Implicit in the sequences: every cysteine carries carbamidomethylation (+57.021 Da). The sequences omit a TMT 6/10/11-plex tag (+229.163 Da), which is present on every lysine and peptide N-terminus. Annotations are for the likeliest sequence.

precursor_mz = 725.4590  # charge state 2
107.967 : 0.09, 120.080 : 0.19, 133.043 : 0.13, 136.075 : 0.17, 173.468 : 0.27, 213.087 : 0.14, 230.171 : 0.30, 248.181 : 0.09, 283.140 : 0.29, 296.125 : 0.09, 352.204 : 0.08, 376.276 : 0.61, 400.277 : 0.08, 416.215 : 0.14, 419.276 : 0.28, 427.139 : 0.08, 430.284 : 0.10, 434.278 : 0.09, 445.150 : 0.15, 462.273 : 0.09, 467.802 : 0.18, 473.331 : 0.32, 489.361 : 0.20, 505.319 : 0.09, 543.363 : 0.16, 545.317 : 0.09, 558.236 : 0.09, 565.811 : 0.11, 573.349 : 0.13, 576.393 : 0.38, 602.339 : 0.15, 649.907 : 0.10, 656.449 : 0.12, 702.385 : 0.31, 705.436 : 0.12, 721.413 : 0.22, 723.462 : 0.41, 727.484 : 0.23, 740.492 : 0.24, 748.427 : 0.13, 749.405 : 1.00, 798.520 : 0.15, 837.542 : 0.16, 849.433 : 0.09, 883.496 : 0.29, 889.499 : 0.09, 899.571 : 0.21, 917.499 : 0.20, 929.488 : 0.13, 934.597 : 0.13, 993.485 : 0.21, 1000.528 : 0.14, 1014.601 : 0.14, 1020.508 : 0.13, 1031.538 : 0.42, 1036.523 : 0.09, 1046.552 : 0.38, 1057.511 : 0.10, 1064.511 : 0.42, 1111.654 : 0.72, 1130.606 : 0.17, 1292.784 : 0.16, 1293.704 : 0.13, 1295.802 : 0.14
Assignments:
376.276 y1 +K
505.319 y2 +E
400.277 b2 +GI
573.349 y8-H2O++
473.331 a3
120.080 imm F
230.171 tag ion
Sequences that fit:
1. GITAFLIEK 55%
Observed mass: 1448.903 Da

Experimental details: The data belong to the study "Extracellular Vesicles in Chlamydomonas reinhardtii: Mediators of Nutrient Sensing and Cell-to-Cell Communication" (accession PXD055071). The material is from Chlamydomonas reinhardtii. Conditions of this sample: material: extracellular vesicles from culture medium. Proteolysis: trypsin. The spectra come from Orbitrap Fusion, and fragmentation was by HCD.